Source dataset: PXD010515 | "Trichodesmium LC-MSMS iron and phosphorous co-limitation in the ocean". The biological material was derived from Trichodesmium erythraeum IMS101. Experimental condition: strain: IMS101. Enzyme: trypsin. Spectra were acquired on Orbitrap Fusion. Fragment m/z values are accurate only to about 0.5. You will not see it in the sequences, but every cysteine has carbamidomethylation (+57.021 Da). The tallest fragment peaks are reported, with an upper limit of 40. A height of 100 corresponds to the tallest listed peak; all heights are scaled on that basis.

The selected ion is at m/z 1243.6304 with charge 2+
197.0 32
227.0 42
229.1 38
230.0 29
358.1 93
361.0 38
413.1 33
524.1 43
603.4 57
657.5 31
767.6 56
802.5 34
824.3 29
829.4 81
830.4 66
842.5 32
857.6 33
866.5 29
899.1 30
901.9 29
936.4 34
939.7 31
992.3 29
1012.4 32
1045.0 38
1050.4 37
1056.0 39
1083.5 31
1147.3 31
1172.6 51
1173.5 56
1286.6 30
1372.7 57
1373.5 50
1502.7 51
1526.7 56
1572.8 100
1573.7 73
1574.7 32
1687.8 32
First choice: LDEIKDSLAESITELPEEEAVR (90%)
Monoisotopic mass: 2485.2435 Da
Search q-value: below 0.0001
Source protein: Polyribonucleotide nucleotidyltransferase (pnp, Q115K2)
Fragment ions:
229.1	b(2)+
358.1	b(3)+
603.4	y(5)+
829.4	y(7)+
1172.6	y(10)+
1372.7	y(12)+
1373.5	y(12)+ 13C
1572.8	y(14)+
1573.7	y(14)+ 13C